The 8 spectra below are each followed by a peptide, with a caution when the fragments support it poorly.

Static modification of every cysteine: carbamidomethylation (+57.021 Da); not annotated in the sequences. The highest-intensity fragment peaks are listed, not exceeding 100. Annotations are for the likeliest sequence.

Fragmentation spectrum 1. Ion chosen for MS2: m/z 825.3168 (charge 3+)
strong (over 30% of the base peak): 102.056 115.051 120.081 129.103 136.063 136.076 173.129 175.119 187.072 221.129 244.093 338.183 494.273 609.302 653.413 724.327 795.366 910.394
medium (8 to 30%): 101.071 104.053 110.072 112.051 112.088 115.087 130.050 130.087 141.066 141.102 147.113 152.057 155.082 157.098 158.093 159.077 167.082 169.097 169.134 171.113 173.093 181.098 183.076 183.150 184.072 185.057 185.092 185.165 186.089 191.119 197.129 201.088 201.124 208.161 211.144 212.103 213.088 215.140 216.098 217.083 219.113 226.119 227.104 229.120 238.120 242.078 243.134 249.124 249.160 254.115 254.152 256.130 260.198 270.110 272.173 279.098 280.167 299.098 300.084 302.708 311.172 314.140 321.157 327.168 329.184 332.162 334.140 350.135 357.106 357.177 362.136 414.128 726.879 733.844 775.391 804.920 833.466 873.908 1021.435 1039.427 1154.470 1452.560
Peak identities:
  102.056 imm E
  112.088 imm R-NH3
  115.051 b2+
  120.081 imm F
  136.076 imm Y
  158.093 y1-NH3+
  175.119 y1+
  186.089 internal AGG
  216.098 a3+
  244.093 b3+
  321.157 y2-NH3+
  329.184 a4+
  334.140 internal DAF
  338.183 y2+
  350.135 internal YDA
  357.177 b4+
  494.273 y4+
  609.302 y5+
  724.327 y6+
  795.366 y7+
  910.394 y8+
  1021.435 y9-H2O+
  1039.427 y9+
  1154.470 y10+
  1452.560 y14-H3PO4+
Call: GGELYDAFAGGS(+79.97)DDEDADDGVYR [probable]; or GGELY(+79.97)DAFAGGSDDEDADDGVYR [unlikely]
Localization is not certain.
Mods: phosphorylation on S12
Theoretical neutral mass: 2472.9231 Da

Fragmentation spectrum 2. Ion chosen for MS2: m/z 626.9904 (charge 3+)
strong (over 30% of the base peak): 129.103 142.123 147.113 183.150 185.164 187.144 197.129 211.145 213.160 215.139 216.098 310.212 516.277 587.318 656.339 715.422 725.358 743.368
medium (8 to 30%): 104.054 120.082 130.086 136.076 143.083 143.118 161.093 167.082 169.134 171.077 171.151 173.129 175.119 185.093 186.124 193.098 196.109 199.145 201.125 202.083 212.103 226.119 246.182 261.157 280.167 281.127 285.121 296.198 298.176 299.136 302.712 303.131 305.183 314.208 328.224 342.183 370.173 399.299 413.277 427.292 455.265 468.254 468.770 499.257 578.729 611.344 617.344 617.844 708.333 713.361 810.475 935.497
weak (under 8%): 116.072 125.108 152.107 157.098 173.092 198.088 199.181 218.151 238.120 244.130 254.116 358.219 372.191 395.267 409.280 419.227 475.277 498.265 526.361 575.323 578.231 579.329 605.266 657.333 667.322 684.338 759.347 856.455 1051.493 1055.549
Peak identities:
  129.103 y1-H2O+
  130.086 y1-NH3+
  147.113 y1+
  187.144 a2+
  197.129 b2-H2O+
  201.125 y2-NH3+
  215.139 b2+
  218.151 y2+
  280.167 internal SPL-H2O
  281.127 internal NSP-H2O
  285.121 internal TNS-H2O
  296.198 internal TLV-H2O
  298.176 internal SPL
  299.136 internal NSP
  303.131 internal TNS
  305.183 y3+
  310.212 b3-H2O+
  314.208 internal TLV
  328.224 b3+
  370.173 internal APNS
  372.191 y8-H3PO4++
  399.299 a4+
  409.280 b4-H2O+
  413.277 internal TLVV
  419.227 y4+
  427.292 b4+
  498.265 y5-H2O+
  499.257 y5-NH3+
  516.277 y5+
  526.361 b5+
  587.318 y6+
  656.339 y7-H3PO4+
  743.368 y8-H3PO4+
  810.475 b8-H2O+
  856.455 y9-H3PO4+
  1051.493 y10+
Call: LTLVVTNSPLSS(+79.97)APNSAK [probable]; or LTLVVTNSPLS(+79.97)SAPNSAK [unlikely]
Localization is not certain.
Mods: phosphorylation on S12
Theoretical neutral mass: 1877.9500 Da

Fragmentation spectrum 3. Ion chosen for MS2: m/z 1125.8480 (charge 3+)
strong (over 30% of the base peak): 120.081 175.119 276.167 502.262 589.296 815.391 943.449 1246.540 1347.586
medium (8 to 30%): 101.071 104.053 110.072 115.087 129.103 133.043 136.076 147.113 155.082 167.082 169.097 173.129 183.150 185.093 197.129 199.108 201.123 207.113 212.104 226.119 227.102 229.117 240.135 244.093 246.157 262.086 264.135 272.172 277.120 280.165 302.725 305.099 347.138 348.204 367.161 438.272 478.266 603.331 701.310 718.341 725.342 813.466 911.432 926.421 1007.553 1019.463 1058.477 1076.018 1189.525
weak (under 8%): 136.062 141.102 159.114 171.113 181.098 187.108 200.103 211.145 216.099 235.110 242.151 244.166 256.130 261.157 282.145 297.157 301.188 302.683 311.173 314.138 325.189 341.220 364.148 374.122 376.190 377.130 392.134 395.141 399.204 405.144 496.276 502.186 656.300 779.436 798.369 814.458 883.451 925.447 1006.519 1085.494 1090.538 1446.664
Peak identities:
  101.071 imm Q
  104.053 imm M
  110.072 imm H
  120.081 imm F
  133.043 imm C(cam)
  159.114 a2+
  167.082 internal PS-H2O
  169.097 b2-H2O+
  173.129 internal SI-CO
  175.119 y1+
  183.150 internal PI-CO
  185.093 internal PS
  187.108 b2+
  199.108 internal PE-CO
  201.123 internal SI
  207.113 internal SF-CO
  211.145 internal PI
  216.099 internal DQ-CO
  226.119 internal QP
  227.102 internal PE
  229.117 internal EV
  235.110 internal SF
  244.093 internal DQ
  256.130 b3-H3PO4+
  262.086 internal TC
  264.135 internal PPS-H2O
  276.167 y2+
  277.120 internal FE
  282.145 internal PPS
  314.138 internal PES
  348.204 internal PIH
  364.148 internal SFE
  376.190 internal FEV
  377.130 internal CSF-H2O
  395.141 internal CSF
  405.144 internal TGMD
  496.276 internal PPSIT
  502.262 y4+
  589.296 y5+
  603.331 b6-H3PO4+
  701.310 b6+
  718.341 y6+
  813.466 b8-H3PO4+
  815.391 y7+
  883.451 a8+
  911.432 b8+
  925.447 y8-H2O+
  926.421 y8-NH3+
  943.449 y8+
  1058.477 y9+
  1189.525 y10+
  1246.540 y11+
  1347.586 y12+
  1446.664 y13+
Call: SVS(+79.97)PIHPLPPSITCSFEVTGMDQPESPETR [probable]; or S(+79.97)VSPIHPLPPSITCSFEVTGMDQPESPETR [unlikely]
Localization is not certain.
Mods: phosphorylation on S3
Theoretical neutral mass: 3374.5200 Da

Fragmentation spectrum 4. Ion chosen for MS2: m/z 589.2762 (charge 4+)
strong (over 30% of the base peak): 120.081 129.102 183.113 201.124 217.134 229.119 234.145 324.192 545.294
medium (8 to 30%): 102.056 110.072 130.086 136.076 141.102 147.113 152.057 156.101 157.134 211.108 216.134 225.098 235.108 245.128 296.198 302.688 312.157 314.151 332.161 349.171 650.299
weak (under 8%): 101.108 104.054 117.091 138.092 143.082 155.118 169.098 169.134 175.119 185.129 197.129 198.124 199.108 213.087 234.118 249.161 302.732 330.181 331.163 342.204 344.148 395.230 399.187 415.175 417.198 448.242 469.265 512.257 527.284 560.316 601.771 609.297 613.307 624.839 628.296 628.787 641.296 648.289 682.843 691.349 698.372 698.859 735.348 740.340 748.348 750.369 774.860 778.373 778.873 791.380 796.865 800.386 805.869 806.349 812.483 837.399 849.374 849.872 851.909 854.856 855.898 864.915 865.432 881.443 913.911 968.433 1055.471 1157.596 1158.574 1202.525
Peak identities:
  101.108 imm K
  102.056 a1+
  104.054 imm M
  110.072 imm H
  120.081 imm F
  129.102 y1-H2O+
  130.086 y1-NH3+
  141.102 internal AP-CO
  147.113 y1+
  157.134 internal LA-CO
  169.098 internal AP
  169.134 internal PV-CO
  185.129 internal LA
  197.129 internal PV
  201.124 a2+
  211.108 b2-H2O+
  216.134 y2-H2O+
  217.134 internal PF-CO
  225.098 internal SH
  229.119 b2+
  234.145 y2+
  235.108 internal FS
  245.128 internal PF
  312.157 internal PVD
  314.151 internal PFS-H2O
  324.192 b3-H2O+
  331.163 y3-H2O+
  332.161 internal PFS
  342.204 b3+
  349.171 y3+
  395.230 b4-H2O+
  399.187 internal PVDS
  448.242 y4+
  527.284 y5-H2O+
  545.294 y5+
  628.296 y11++
  691.349 y13-H3PO4++
  740.340 y13++
  800.386 y15-H3PO4++
  805.869 y14++
  849.374 y15++
  849.872 y15++ M+1
  913.911 y16-H2O++
  1157.596 y11-H3PO4+
Call: EVLAPFSMSHTNGRTT(+79.97)PVDSK [possible]; or EVLAPFSMSHTNGRT(+79.97)TPVDSK [unlikely]; or EVLAPFSMSHT(+79.97)NGRTTPVDSK [unlikely]; or EVLAPFSMS(+79.97)HTNGRTTPVDSK [unlikely]
Localization is not certain.

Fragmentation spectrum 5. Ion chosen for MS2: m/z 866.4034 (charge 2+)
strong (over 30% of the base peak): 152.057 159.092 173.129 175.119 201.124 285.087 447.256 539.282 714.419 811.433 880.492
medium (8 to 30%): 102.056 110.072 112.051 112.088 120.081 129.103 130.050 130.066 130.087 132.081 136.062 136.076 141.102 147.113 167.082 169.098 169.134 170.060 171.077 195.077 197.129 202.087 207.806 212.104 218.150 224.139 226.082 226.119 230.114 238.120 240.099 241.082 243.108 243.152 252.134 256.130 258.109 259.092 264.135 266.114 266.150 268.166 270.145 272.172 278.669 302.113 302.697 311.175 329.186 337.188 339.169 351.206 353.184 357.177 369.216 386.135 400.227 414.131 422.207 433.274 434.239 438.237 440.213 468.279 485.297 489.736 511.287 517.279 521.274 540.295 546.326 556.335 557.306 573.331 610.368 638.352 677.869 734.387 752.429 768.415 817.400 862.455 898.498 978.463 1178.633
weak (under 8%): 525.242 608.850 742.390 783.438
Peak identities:
  129.103 y1-H2O+
  130.087 y1-NH3+
  147.113 y1+
  173.129 a2+
  201.124 b2+
  218.150 y2+
  268.166 internal PAV
  270.145 b3-H2O+
  329.186 y3-NH3+
  369.216 internal PAVT
  447.256 y4+
  489.736 y9++
  546.326 y5+
  714.419 y7+
  783.438 y8-H3PO4+
  880.492 y9-H3PO4+
  978.463 y9+
Call: SLSTS(+79.97)VVPS(+79.97)PAVTQAK [unlikely]; or SLS(+79.97)TSVVPS(+79.97)PAVTQAK [unlikely]; or SLST(+79.97)SVVPS(+79.97)PAVTQAK [unlikely]; or S(+79.97)LSTSVVPS(+79.97)PAVTQAK [unlikely]
Localization is not certain.

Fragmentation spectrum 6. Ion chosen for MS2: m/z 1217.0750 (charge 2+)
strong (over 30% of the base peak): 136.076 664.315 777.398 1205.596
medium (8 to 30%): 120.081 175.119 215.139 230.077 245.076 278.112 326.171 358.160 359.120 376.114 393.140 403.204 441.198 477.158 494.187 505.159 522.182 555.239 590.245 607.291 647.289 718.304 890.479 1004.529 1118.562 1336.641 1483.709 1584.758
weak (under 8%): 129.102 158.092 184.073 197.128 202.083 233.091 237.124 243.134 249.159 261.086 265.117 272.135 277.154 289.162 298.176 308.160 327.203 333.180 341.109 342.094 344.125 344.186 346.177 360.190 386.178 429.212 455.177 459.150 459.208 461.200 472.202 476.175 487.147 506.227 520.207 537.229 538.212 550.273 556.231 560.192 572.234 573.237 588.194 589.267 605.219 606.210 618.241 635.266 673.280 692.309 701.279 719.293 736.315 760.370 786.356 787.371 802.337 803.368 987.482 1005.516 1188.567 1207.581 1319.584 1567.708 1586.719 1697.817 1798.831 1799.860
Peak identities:
  120.081 imm F
  136.076 imm Y
  158.092 y1-NH3+
  175.119 y1+
  184.073 internal SN-H2O
  197.128 internal LT-H2O
  202.083 internal SN
  215.139 internal LT
  230.077 internal ND
  243.134 internal EL
  245.076 internal DE
  261.086 b2-NH3+
  272.135 y2-NH3+
  278.112 b2+
  289.162 y2+
  341.109 internal NDE-H2O
  358.160 internal DEL
  359.120 internal NDE
  376.114 b3-NH3+
  386.178 y3-NH3+
  393.140 b3+
  403.204 y3+
  429.212 internal SNNL
  459.208 internal DELT
  472.202 internal NDEL
  494.187 a4+
  505.159 b4-NH3+
  522.182 b4+
  550.273 y4+
  607.291 y5+
  618.241 b5-NH3+
  635.266 b5+
  647.289 y6-NH3+
  664.315 y6+
  718.304 b6-H2O+
  719.293 b6-NH3+
  736.315 b6+
  760.370 y7-NH3+
  777.398 y7+
  890.479 y8+
  1004.529 y9+
  1118.562 y10+
  1188.567 y11-NH3+
  1205.596 y11+
  1336.641 y12+
  1483.709 y13+
  1584.758 y14+
Call: YNDELTLTFMSNNLIGGFNNR [confident]
Mods: none
Theoretical neutral mass: 2432.1431 Da

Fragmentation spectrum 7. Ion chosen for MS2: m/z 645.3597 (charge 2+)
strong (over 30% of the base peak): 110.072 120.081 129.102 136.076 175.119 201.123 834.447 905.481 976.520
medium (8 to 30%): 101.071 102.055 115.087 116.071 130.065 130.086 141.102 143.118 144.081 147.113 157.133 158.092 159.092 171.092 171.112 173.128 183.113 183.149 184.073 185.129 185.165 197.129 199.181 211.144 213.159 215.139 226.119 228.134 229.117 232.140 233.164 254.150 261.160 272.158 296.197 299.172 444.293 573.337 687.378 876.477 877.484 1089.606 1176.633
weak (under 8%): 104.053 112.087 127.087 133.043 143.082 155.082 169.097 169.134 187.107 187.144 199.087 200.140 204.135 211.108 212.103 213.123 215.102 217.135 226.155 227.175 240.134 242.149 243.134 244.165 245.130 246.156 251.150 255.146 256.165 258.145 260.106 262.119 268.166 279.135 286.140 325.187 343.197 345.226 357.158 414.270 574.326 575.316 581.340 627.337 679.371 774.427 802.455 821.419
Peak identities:
  102.055 imm E
  112.087 imm R-NH3
  120.081 imm F
  158.092 y1-NH3+
  173.128 a2+
  175.119 y1+
  183.113 b2-H2O+
  201.123 b2+
  232.140 y2+
  254.150 internal SLA-H2O
  256.165 internal LAA
  272.158 internal SLA
  296.197 b3-H2O+
  343.197 internal SLAA
  345.226 y3+
  444.293 y4+
  573.337 y5+
  687.378 y6+
  834.447 y7+
  905.481 y8+
  976.520 y9+
  1089.606 y10+
  1176.633 y11+
Call: ISLAAFNEVLGR [probable]
Mods: none
Theoretical neutral mass: 1288.7139 Da

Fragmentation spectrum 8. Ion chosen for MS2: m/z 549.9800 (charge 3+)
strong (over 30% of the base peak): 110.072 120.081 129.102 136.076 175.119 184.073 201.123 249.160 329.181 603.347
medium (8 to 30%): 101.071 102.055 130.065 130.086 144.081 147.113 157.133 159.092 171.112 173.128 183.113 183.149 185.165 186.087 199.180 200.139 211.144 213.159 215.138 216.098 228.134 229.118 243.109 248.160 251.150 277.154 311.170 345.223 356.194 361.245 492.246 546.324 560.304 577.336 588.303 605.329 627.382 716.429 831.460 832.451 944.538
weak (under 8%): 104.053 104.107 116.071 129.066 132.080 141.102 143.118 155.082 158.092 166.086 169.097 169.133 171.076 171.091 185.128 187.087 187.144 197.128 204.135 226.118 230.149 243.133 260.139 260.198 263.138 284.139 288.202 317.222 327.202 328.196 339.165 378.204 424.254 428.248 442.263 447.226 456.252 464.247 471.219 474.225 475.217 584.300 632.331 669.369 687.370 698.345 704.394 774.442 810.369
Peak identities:
  101.071 imm Q
  116.071 y2-NH3++
  129.102 y1-H2O+
  130.086 y1-NH3+
  136.076 imm Y
  147.113 y1+
  228.134 internal LGG
  230.149 y2-H2O+
  243.109 internal GGQ
  248.160 y2+
  249.160 a2+
  277.154 b2+
  311.170 internal ITN-H2O
  327.202 internal NLV
  329.181 internal ITN
  356.194 internal LGGQ
  361.245 y3+
  378.204 b3+
  428.248 internal TNLV
  442.263 internal ITNL
  464.247 a4+
  475.217 b4-NH3+
  492.246 b4+
  546.324 y5+
  577.336 a5+
  588.303 b5-NH3+
  603.347 y6+
  605.329 b5+
  687.370 b6-NH3+
  704.394 b6+
  716.429 y7+
  831.460 y8+
  944.538 y9+
Call: YITNLVLDLGGQITK [confident]
Mods: none
Theoretical neutral mass: 1646.9243 Da

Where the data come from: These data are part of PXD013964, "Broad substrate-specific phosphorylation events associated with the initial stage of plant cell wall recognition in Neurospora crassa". The sample originates from Neurospora crassa. Proteolysis was carried out with trypsin. Instrument: Q Exactive.